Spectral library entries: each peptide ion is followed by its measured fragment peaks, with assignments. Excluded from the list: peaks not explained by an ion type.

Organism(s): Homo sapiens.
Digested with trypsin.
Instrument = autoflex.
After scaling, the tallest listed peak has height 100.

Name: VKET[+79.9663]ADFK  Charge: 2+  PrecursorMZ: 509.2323
[228.1690,5] = b2, [294.1812,52] = y2, [357.2111,6] = b3, [409.2052,5] = y3, [410.7113,14] = y7-H3PO4++, [440.2507,13] = b4-H3PO4, [451.1887,3] = y7-NH3++, [459.6991,24] = y7++, [460.2450,35] = parent-H3PO4++, [480.2399,9] = y4,
[511.2901,4] = b5-H3PO4, [538.2289,4] = b4, [563.2804,46] = y5-H3PO4, [626.3091,32] = b6-H3PO4, [661.2518,4] = y5, [692.3230,100] = y6-H3PO4, [706.2820,5] = b6-H2O, [724.2887,65] = b6, [772.2911,7] = y6-H2O, [773.3859,9] = b7-H3PO4,
[790.3009,50] = y6, [820.4098,16] = y7-H3PO4, [871.3450,9] = b7, [918.3940,20] = y7
P(correct): 0.99

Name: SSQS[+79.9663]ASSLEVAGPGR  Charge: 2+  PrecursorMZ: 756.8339
[303.1287,10] = b3, [329.1929,18] = y3, [386.2143,50] = y4, [443.1856,48] = b5-H3PO4, [457.2510,40] = y5, [541.1611,9] = b5, [556.3145,36] = y6, [610.1864,14] = b6-H2O, [620.8171,7] = y13-H3PO4++, [628.1986,16] = b6,
[685.3610,80] = y7, [697.2214,11] = b7-H2O, [707.8456,84] = parent-H3PO4++, [708.3486,100] = parent-H3PO4++ isotope, [730.3282,7] = b8-H3PO4, [747.8317,29] = parent-H2O++, [748.3238,12] = parent-NH3++, [798.4462,25] = y8, [810.3091,19] = b8-H2O, [859.3774,15] = b9-H3PO4,
[885.4739,66] = y9, [954.4994,6] = y10-H2O, [957.3525,11] = b9, [972.5062,68] = y10, [1043.5477,18] = y11, [1056.4142,10] = b10, [1112.5563,7] = y12-H3PO4, [1113.5668,9] = y12-H3PO4 isotope, [1127.4561,10] = b11, [1210.5465,15] = y12
P(correct): 0.99

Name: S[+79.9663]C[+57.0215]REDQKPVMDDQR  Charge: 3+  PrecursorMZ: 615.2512
[303.1771,9] = y2, [418.2047,5] = y3, [430.6975,17] = y7++, [494.7442,2] = y8++, [533.2308,11] = y4, [541.7484,4] = b9-H3PO4++, [549.7682,5] = y9-H2O++, [582.5917,100] = parent-H3PO4+++, [609.2418,5] = parent-H2O+++, [630.2289,21] = b5-H3PO4,
[664.2711,22] = y5, [722.3001,14] = b12-H3PO4++, [728.2076,8] = b5, [758.2864,13] = b6-H3PO4, [763.3339,7] = y6, [771.2883,5] = b12++, [838.2454,3] = b6-H2O, [843.3690,4] = y7-NH3, [856.2689,7] = b6, [860.3896,45] = y7,
[886.3784,18] = b7-H3PO4, [984.3596,8] = b7
P(correct): 0.99

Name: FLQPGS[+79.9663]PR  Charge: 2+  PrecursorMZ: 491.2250
[233.1636,12] = a2, [242.1506,2] = internal-LQ, [248.1343,3] = y5-H3PO4++, [255.1415,1] = y2-NH3, [261.1582,13] = b2, [272.1700,23] = y2, [341.1888,6] = y3-H3PO4, [352.1481,16] = y6-H2O++, [352.6394,4] = y6-NH3++, [389.2235,4] = b3,
[398.2100,12] = y4-H3PO4, [439.1705,2] = y3, [442.2392,2] = parent-H3PO4++, [495.2648,100] = y5-H3PO4, [496.1882,12] = y4, [593.2398,95] = y5, [623.3246,28] = y6-H3PO4, [703.2894,21] = y6-H2O, [704.2759,36] = y6-NH3, [721.3063,6] = y6,
[736.4081,3] = y7-H3PO4, [834.3919,5] = y7
P(correct): 0.99

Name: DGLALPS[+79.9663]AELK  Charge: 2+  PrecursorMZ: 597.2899
[173.0523,5] = b2, [260.1936,5] = y2, [268.1294,5] = b3-H2O, [286.1389,18] = b3, [298.2109,2] = internal-LAL, [329.1783,1] = a4, [357.1751,14] = b4, [362.6689,3] = y6++, [371.2243,1] = y3-H2O, [442.2591,2] = y4-H2O,
[452.2449,3] = b5-H2O, [460.2822,6] = y4, [529.2930,8] = y5-H3PO4, [609.2651,2] = y5-H2O, [626.3499,100] = y6-H3PO4, [627.2724,4] = y5, [724.3225,20] = y6, [739.4322,18] = y7-H3PO4, [810.4728,24] = y8-H3PO4, [837.4075,13] = y7,
[908.4412,17] = y8
P(correct): 0.99